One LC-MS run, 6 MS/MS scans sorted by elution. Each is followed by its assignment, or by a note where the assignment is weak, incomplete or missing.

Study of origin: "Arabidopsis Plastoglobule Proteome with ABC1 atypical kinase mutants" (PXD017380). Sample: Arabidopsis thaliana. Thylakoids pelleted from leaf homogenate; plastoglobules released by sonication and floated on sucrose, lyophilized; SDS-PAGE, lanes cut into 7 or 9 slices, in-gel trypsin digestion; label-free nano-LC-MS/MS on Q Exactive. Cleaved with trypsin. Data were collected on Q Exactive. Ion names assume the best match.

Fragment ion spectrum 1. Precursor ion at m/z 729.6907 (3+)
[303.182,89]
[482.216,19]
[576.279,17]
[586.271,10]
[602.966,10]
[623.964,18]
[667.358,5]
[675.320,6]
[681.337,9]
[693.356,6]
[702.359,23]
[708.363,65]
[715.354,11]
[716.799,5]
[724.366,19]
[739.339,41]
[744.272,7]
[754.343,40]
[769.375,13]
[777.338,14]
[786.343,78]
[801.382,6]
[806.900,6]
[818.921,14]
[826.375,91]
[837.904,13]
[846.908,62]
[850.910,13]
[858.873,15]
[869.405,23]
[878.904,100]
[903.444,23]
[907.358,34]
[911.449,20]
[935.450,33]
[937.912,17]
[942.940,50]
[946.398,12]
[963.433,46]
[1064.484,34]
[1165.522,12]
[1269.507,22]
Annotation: 303.18 [y2+]; 576.28 [y5+]; 739.34 [y6+]; 826.38 [y7+]; 963.43 [y8+]; 482.22 [y8++]; 1064.48 [y9+]; 1165.52 [y10+]; 786.34 [y14++]; 878.90 [y15++]; 935.45 [y16++]; 623.96 [y16+++]; 681.34 [b12++]; 942.94 [b17++]; 946.40 [y8-NH3+]; 754.34 [y14-CH4SO++]; 777.34 [y14-H2O++]; 846.91 [y15-CH4SO++]; 903.44 [y16-CH4SO++]; 708.36 [precursor-CH4SO+++]
First choice: FGIIK[Carbamidomethyl]GTM[Oxidation]TTTHSYTGDQR (fair, 75%) or something else (speculative, 25%)
Measured neutral mass: 2186.050 Da

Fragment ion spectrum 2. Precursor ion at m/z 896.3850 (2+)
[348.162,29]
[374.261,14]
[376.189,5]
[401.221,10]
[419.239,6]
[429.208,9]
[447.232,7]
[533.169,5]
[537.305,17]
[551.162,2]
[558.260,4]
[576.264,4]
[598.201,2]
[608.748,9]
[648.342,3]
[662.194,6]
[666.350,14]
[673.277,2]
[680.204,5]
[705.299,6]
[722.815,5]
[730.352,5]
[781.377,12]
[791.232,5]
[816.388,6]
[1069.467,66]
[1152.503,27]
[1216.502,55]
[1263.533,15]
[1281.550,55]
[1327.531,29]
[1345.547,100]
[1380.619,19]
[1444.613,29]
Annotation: 537.31 [y4+]; 666.35 [y5+]; 781.38 [y6+]; 1069.47 [y8+]; 1216.50 [y9+]; 608.75 [y9++]; 1345.55 [y10+]; 673.28 [y10++]; 1444.61 [y11+]; 722.82 [y11++]; 348.16 [b3+]; 447.23 [b4+]; 576.26 [b5+]; 648.34 [y5-H2O+]; 1152.50 [y9-CH4SO+]; 1281.55 [y10-CH4SO+]; 1327.53 [y10-H2O+]; 1380.62 [y11-CH4SO+]; 558.26 [b5-H2O+]; 705.30 [b6-H2O+]; 376.19 [FVE internal]; 533.17 [C[Propionamide]NDE internal]; 551.16 [M[Oxidation]C[Propionamide]ND internal]
First choice: EAFVEM[Oxidation]C[Propionamide]NDEYVQK (fair, 75%) or something else (speculative, 25%)
Measured neutral mass: 1790.755 Da

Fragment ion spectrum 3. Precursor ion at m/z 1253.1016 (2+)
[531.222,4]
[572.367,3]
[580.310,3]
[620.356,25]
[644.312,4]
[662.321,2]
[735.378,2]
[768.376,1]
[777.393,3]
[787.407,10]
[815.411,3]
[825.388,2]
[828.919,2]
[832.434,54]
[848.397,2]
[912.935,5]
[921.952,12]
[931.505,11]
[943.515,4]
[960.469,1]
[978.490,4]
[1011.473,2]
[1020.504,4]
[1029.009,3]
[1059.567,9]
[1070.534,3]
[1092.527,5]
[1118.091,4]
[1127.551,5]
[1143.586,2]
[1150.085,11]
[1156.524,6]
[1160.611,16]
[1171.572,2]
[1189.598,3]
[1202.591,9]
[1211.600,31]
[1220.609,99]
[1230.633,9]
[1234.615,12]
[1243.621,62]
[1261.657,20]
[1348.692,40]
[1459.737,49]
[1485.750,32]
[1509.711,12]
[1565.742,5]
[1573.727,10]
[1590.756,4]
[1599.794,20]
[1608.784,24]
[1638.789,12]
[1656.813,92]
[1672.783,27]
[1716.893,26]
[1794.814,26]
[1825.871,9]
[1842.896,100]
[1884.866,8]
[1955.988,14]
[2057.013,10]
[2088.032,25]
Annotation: 620.36 [y5+]; 735.38 [y6+]; 832.43 [y7+]; 931.51 [y8+]; 1059.57 [y9+]; 1160.61 [y10+]; 1261.66 [y11+]; 1348.69 [y12+]; 1485.75 [y13+]; 1599.79 [y14+]; 1656.81 [y15+]; 828.92 [y15++]; 1842.90 [y16+]; 921.95 [y16++]; 1955.99 [y17+]; 978.49 [y17++]; 2057.01 [y18+]; 1029.01 [y18++]; 662.32 [b6+]; 848.40 [b7+]; 1156.52 [b10+]; 1573.73 [b14+]; 1672.78 [b15+]; 1884.87 [b17+]; 815.41 [y7-NH3+]; 1143.59 [y10-NH3+]; 1638.79 [y15-H2O+]; 1825.87 [y16-NH3+]; 1020.50 [y18-NH3++]; 531.22 [b5-H2O+]; 644.31 [b6-H2O+]; 1092.53 [b10-CH4SO+]; 1509.71 [b14-CH4SO+]; 1608.78 [b15-CH4SO+]; 1220.61 [precursor-CH4SO++]
First choice: VSNM[Oxidation]TIWGNHSTTQVPDFLNAR at M+1 (good, 90%)
Molecular formula: C108H166N32O35S
Calculated monoisotopic mass: 2503.1914 Da
Backbone bonds with an ion: 14 of 21
Measured neutral mass: 2504.189 Da (M+1 peak)

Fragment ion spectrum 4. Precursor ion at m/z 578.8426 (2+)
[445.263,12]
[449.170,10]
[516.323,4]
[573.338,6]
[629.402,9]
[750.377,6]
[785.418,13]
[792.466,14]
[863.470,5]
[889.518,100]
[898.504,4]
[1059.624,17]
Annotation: 629.40 [y5+]; 792.47 [y6+]; 889.52 [y7+]; 445.26 [y7++]; 1059.62 [y9+]
First choice: PGLPYLDIIR (firm, 99%)
Molecular formula: C55H89N13O14
Calculated monoisotopic mass: 1155.6652 Da
Backbone bonds with an ion: 4 of 9
Measured neutral mass: 1155.671 Da

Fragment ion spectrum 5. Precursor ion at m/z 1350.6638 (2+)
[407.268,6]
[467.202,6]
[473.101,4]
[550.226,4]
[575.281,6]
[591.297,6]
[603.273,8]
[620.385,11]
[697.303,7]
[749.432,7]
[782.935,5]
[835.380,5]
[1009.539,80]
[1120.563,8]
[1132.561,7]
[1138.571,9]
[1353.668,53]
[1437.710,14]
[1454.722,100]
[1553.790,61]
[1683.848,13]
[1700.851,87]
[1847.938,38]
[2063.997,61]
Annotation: 407.27 [y3+]; 620.39 [y6+]; 749.43 [y7+]; 1009.54 [y9+]; 1138.57 [y10+]; 1353.67 [y12+]; 1454.72 [y13+]; 1553.79 [y14+]; 1700.85 [y15+]; 1847.94 [y16+]; 2064.00 [y18+]; 1120.56 [y10-H2O+]; 1437.71 [y13-NH3+]; 1683.85 [y15-NH3+]
First choice: GQVFGFDTFFVTSQEPYEGGVLFK at M+1 (good, 90%)
Molecular formula: C129H179N27O37
Calculated monoisotopic mass: 2698.2955 Da
Backbone bonds with an ion: 11 of 23
Measured neutral mass: 2699.313 Da (M+1 peak)

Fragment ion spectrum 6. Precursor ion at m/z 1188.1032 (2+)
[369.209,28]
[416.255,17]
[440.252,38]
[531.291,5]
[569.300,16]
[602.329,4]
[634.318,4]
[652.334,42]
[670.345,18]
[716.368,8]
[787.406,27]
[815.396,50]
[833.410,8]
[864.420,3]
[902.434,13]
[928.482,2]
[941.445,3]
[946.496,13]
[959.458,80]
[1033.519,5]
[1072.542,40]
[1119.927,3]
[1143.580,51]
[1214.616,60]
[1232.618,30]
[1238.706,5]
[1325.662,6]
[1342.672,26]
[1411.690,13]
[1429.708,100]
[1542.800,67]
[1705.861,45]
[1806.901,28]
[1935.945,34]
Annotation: 531.29 [y5+]; 602.33 [y6+]; 716.37 [y7+]; 787.41 [y8+]; 902.43 [y9+]; 959.46 [y10+]; 1072.54 [y11+]; 1143.58 [y12+]; 1214.62 [y13+]; 1342.67 [y14+]; 1429.71 [y15+]; 1542.80 [y16+]; 1705.86 [y17+]; 1806.90 [y18+]; 1935.95 [y19+]; 369.21 [b3+]; 440.25 [b4+]; 569.30 [b5+]; 670.35 [b6+]; 833.41 [b7+]; 946.50 [b8+]; 1033.52 [b9+]; 1232.62 [b11+]; 941.45 [y10-H2O+]; 1325.66 [y14-NH3+]; 1411.69 [y15-H2O+]; 652.33 [b6-H2O+]; 815.40 [b7-H2O+]; 928.48 [b8-H2O+]
First choice: [Formyl]-VQLAETYLSQAALGDANADAIGR (good, 90%)
Molecular formula: C101H163N29O37
Calculated monoisotopic mass: 2374.1765 Da
Backbone bonds with an ion: 16 of 22
Measured neutral mass: 2374.192 Da